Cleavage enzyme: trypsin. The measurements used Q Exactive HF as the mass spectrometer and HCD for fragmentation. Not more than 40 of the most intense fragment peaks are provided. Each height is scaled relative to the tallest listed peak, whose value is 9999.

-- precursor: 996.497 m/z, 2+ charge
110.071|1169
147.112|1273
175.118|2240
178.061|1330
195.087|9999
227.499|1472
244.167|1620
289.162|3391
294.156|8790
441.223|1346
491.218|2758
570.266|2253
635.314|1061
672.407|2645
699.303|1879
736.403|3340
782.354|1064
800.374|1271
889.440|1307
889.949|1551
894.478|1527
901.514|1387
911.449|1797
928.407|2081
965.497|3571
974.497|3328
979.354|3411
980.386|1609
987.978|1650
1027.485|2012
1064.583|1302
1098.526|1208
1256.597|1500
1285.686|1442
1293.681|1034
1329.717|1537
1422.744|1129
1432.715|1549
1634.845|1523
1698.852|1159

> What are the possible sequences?
* GHVFEETQVAGTPM[Oxidation]FVVK [secure]

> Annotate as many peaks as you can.
147.11: y1 +K, 736.40: y6, 894.48: y8 +GT, 965.50: y9 +A, 1064.58: y10 +V, 1293.68: y12 +TQ, 1422.74: y13 +E, 1698.85: y15 +FE, 195.09: b2 +GH, 294.16: b3 +V, 441.22: b4 +F, 570.27: b5 +E, 699.30: b6 +E, 928.41: b8 +TQ, 1027.49: b9 +V, 1098.53: b10 +A, 1256.60: b12 +GT, 672.41: y6-CH4SO, 901.51: y9-CH4SO, 1634.85: y15-CH4SO, 782.35: b7-H2O, 987.98: precursor-NH3²⁺, 110.07: immonium H

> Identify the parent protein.
Elongation factor 2 (EEF2, Q3SYU2), residues 768 to 785.

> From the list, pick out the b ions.
b2, b3, b4, b5, b6, b8, b9, b10 and b12.

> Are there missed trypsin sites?
Missed sites: 0.

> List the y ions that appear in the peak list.
y1, y6, y8, y9, y10, y12, y13 and y15.